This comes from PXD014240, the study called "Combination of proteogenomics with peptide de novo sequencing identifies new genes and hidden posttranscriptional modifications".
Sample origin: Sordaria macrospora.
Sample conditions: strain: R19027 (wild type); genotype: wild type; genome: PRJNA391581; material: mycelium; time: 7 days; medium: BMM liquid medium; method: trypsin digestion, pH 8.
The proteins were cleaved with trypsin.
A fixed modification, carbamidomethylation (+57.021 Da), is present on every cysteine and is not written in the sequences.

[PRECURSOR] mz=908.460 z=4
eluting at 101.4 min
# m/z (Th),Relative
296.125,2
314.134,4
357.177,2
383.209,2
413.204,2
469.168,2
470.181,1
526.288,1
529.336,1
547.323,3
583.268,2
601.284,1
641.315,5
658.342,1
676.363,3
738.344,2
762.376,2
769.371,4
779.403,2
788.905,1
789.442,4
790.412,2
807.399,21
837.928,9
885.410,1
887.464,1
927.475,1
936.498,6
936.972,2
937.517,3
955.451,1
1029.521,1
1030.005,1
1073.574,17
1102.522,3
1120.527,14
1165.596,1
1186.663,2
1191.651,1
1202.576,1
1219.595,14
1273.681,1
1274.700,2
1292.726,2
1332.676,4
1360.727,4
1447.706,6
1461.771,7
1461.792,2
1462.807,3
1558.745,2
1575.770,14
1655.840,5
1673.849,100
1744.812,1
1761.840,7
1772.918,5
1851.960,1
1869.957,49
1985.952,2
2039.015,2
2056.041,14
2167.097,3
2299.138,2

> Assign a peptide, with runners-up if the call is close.
* (pyro)-QNNEKPIPSEVLDQWPVPDTSSIHFIESLTAR: 0.99

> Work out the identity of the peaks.
296.125 (internal PSE-H2O), 314.134 (internal PSE), 357.177 (internal LDQ), 383.209 (internal WPV), 413.204 (internal PSEV), 469.168 (b4), 526.288 (internal PSEVL), 547.323 (y5), 601.284 (internal PDTSSI), 641.315 (internal PSEVLD), 658.342 (y6-H2O), 676.363 (y6), 779.403 (a7), 788.905 (y14^2), 789.442 (y7), 807.399 (b7), 1073.574 (y9), 1102.522 (b10-H2O), 1120.527 (b10), 1186.663 (y10), 1202.576 (b11-NH3), 1219.595 (b11), 1273.681 (y11), 1332.676 (b12), 1360.727 (y12), 1447.706 (b13), 1461.771 (y13), 1558.745 (b14-NH3), 1575.770 (b14), 1655.840 (y15-H2O), 1673.849 (y15), 1744.812 (b15-NH3), 1761.840 (b15), 1772.918 (y16), 1851.960 (y17-H2O), 1869.957 (y17), 2039.015 (y18-NH3), 2056.041 (y18), 2167.097 (y19-NH3), 2299.138 (y20)

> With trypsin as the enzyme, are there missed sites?
No missed sites.